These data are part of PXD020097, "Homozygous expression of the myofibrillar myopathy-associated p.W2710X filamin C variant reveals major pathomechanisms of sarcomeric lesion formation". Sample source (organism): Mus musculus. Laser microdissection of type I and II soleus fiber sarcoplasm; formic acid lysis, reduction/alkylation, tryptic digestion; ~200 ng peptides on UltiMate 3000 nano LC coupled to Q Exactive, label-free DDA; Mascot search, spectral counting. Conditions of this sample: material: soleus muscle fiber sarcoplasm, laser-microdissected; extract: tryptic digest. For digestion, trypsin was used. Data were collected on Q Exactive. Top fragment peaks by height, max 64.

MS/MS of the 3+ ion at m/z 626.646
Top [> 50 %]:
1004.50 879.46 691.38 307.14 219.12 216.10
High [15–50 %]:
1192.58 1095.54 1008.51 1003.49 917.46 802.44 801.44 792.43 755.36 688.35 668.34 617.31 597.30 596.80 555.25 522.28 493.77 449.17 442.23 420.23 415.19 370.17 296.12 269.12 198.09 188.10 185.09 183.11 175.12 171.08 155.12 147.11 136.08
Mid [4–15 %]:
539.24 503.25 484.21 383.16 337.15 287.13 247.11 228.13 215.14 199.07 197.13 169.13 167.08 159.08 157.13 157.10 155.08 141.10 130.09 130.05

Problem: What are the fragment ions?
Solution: 147.11 is y1 | 307.14 is y2 | 420.23 is y3 | 691.38 is y6 | 792.43 is y7 | 879.46 is y8 | 1008.51 is y9 | 1095.54 is y10 | 1192.58 is y11 | 596.80 is y11++ | 216.10 is b2 | 287.13 is b3 | 415.19 is b5 | 130.09 is y1-NH3 | 198.09 is b2-H2O | 199.07 is b2-NH3 | 269.12 is b3-H2O | 597.30 is b7-H2O | 668.34 is b8-H2O | 188.10 is a2 | 157.10 is PS-CO internal | 159.08 is SA internal | 167.08 is PS-H2O internal | 185.09 is PS internal | 197.13 is TI-H2O internal | 215.14 is TI internal

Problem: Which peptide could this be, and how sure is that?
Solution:
- NTAGAISAPSESTGTIIC(cam)K (99%)